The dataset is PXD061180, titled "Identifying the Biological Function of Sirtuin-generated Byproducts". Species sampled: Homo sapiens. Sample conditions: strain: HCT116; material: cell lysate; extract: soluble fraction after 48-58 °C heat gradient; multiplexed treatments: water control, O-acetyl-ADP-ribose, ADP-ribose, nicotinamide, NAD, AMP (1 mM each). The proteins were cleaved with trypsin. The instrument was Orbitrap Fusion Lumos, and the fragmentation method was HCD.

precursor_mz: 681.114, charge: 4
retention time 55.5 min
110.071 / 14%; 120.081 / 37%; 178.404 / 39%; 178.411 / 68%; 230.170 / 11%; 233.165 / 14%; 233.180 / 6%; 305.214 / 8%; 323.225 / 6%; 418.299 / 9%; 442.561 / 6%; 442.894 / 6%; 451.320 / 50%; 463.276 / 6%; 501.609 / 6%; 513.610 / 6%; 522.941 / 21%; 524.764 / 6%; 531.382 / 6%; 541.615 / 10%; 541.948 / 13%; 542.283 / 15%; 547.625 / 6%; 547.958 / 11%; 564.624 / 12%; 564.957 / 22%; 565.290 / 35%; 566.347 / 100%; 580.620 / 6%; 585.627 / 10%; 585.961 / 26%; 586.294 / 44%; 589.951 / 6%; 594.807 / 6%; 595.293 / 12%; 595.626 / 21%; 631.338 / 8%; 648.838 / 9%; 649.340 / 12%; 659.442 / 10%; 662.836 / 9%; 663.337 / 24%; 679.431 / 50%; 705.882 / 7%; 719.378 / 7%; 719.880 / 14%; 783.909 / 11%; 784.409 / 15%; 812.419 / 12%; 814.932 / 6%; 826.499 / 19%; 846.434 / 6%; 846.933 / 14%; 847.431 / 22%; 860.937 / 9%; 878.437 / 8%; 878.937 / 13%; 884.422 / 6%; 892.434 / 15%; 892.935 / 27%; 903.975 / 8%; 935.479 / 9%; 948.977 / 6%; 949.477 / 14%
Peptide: [+304.2071]-IIQHEM[+15.9949]DHLQGC[+57.0215]LFIDK[+304.2071] 99%
Modified residues: a TMTpro tag on the N-terminus, oxidation on M6, carbamidomethylation on C12 and a TMTpro tag on K17
Formula: C108[13C]14H195N27[15N]4O34S2
Calculated monoisotopic mass: 2720.4275 Da
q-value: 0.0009
Protein: Peptide deformylase, mitochondrial (PDF, Q9HBH1)
Location: 211-227
Measured neutral mass: 2720.427 Da
Order not shown by the fragments: H4-E5, M6-H8, Q10-G11, C12-L13
Explained peaks:
566.347 → y2
451.320 → y1
679.431 → y3
120.081 → immonium F
826.499 → y4
542.283 → b11^3+ 2nd isotope
110.071 → immonium H
541.948 → b11^3+ isotope
541.615 → b11^3+
659.442 → b3
418.299 → b1
662.836 → b8^2+
305.214 → tag ion
719.378 → b9^2+
463.276 → b5^2+
531.382 → b2